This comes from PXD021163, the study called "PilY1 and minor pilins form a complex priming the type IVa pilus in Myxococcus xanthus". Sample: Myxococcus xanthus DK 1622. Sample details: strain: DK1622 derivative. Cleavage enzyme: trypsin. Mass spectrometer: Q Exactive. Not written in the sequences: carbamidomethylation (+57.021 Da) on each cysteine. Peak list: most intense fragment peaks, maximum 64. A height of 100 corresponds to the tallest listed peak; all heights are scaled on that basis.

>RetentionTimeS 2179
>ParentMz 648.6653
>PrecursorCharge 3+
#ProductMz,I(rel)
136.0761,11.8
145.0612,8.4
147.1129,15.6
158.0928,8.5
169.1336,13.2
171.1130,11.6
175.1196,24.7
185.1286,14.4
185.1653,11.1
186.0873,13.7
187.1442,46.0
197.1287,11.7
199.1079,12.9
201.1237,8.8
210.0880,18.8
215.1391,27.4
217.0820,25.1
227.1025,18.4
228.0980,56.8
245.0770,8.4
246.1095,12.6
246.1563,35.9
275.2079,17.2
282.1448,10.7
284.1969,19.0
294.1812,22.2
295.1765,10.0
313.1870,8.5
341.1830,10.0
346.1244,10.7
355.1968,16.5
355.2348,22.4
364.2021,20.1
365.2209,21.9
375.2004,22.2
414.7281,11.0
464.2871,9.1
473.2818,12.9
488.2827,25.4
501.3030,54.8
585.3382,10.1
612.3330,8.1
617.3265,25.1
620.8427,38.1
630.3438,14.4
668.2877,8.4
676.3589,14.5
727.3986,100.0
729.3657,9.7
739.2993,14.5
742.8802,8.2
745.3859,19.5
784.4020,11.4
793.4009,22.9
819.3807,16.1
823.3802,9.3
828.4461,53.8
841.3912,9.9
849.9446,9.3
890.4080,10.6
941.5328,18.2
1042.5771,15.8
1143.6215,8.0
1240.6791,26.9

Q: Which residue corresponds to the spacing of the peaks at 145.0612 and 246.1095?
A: With a residue mass of 101.0477, threonine (T) matches the gap of 101.0483.

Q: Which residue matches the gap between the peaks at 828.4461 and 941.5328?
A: A residue mass of 113.0841, that of leucine or isoleucine (L/I), matches the observed gap of 113.0867.

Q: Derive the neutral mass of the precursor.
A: With 1.00728 as the proton mass, (m/z − 1.00728) × 3 = 1942.974 Da.

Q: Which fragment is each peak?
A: 147.1129: y1, 275.2079: y2, 501.3030: y4, 630.3438: y5, 727.3986: y6, 364.2021: y6^2, 828.4461: y7, 414.7281: y7^2, 941.5328: y8, 1042.5771: y9, 1143.6215: y10, 1240.6791: y11, 620.8427: y11^2, 742.8802: y13^2, 793.4009: y14^2, 849.9446: y15^2, 145.0612: b2, 246.1095: b3, 612.3330: y5-H2O, 355.1968: y6-H2O^2, 676.3589: y12-H2O^2, 784.4020: y14-H2O^2, 228.0980: b3-H2O, 341.1830: b4-H2O, 171.1130: internal PT-CO, 187.1442: internal TL-CO, 197.1287: internal TL-H2O, 199.1079: internal PT, 215.1391: internal TL, 217.0820: internal TD, 227.1025: internal EP, 245.0770: internal DE, 346.1244: internal TDE

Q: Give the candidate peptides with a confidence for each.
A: GSTLTDEPTTLTPEPEKK (confidence 99%)
Probably co-isolated: RITVDKDNTTIVDGAGGQQEIEAR, 4+, precursor 647.33. Ions: 175.1196: y1, 246.1563: y2, 375.2004: y3, 488.2827: y4, 585.3382: b5, 617.3265: y5, 745.3859: y6